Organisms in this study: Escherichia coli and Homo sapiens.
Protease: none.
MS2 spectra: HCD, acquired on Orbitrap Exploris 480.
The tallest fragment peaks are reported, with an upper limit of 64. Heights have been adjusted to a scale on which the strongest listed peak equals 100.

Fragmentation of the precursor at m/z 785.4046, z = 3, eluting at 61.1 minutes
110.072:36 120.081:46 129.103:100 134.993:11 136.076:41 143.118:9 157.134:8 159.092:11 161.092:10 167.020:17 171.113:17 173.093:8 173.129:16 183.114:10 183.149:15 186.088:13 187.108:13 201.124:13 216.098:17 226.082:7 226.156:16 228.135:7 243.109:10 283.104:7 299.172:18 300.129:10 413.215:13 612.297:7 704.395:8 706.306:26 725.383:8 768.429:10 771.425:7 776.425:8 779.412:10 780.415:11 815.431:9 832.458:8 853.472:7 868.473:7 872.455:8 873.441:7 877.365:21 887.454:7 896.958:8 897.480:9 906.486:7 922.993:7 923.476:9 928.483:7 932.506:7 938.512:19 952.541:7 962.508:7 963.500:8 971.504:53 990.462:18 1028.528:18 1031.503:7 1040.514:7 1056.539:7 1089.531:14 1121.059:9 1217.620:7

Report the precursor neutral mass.
Evaluating 3 × (m/z − 1.00728) gives 2353.192 Da.

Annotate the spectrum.
706.306 y6 | 877.365 y8 | 990.462 y9 | 1089.531 y10 | 1217.620 y11 | 815.431 y15++ | 872.455 y16++ | 971.504 y18++ | 1028.528 y19++ | 1121.059 y21++ | 171.113 b2 | 299.172 b3 | 413.215 b4 | 962.508 y18-H2O++ | 143.118 a2 | 779.412 parent-H2O+++ | 300.129 internal GQN | 612.297 internal PTNAEV

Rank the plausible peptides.
LGQNPTNAEVLKVLGNPKSDEM
Est. probability: 0.99
Other candidates: none found

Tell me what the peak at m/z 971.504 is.
Ion: y18++. m/z: 971.504. Corresponds to the last 18 residues (PTNAEVLKVLGNPKSDEM), charge 2+.